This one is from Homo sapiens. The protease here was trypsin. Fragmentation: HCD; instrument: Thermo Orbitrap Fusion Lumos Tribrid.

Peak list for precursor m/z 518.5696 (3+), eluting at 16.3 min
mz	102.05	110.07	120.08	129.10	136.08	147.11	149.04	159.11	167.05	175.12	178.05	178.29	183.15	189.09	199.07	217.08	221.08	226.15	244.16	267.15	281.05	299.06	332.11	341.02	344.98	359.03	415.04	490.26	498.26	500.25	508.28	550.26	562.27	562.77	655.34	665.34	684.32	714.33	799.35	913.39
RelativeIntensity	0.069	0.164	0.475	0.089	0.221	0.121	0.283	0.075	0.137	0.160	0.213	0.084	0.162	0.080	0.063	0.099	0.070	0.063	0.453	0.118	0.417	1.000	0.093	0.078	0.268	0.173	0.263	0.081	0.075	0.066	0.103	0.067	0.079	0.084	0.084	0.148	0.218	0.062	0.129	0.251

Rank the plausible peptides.
1. VSEDPINDGEWHR	near certain, 99%

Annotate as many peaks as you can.
102.05 is E immonium, 110.07 is H immonium, 159.11 is a2, 175.12 is y1, 498.26 is y3, 562.27 is y9++, 562.77 is y9++ isotope, 684.32 is y5, 799.35 is y6, 913.39 is y7

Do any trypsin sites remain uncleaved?
There are none.

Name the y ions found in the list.
y1, y3, y5, y6, y7 and y9.